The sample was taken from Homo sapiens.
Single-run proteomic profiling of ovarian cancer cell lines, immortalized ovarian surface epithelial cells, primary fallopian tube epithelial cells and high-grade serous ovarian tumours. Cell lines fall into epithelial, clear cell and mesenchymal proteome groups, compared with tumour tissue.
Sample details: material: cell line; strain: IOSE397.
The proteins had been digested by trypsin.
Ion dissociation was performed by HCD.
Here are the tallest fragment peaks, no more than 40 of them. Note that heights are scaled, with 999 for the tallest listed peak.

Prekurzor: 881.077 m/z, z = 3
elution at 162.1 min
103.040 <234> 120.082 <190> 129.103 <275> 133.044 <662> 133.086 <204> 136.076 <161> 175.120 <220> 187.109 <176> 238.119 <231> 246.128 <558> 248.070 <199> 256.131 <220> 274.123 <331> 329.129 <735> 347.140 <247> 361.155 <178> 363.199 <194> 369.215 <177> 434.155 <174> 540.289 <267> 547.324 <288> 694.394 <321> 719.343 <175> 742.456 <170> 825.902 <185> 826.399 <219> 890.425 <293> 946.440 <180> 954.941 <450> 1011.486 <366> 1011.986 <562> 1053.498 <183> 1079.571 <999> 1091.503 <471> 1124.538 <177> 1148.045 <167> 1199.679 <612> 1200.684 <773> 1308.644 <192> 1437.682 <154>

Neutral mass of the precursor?
Applying (m/z − 1.00728) × 3 yields 2640.209 Da.

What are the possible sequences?
VSC[+57.0215]LC[+57.0215]LEENVENDPC[+57.0215]KFALTSR
Reliability: 0.99

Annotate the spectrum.
mz,ion
120.082,immonium F
133.044,immonium C(cam)
175.120,y_1
187.109,b_2
246.128,internal C[+57.0215]L-CO
248.070,internal SC[+57.0215]
274.123,internal C[+57.0215]L
329.129,b_3-H2O
347.140,b_3
361.155,internal SC[+57.0215]L
363.199,y_3
434.155,internal C[+57.0215]LC[+57.0215]
540.289,y_9 2+
547.324,y_5
694.394,y_6
719.343,y_12 2+
825.902,y_14 2+
826.399,y_14 2+ 13C
890.425,y_15 2+
946.440,y_16-NH3 2+
954.941,y_16 2+
1011.486,y_17 2+
1011.986,y_17 2+ 13C
1079.571,y_9
1091.503,y_18 2+
1148.045,y_19 2+
1308.644,y_11
1437.682,y_12

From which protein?
Triple functional domain protein (TRIO, O75962), residues 2220 to 2241.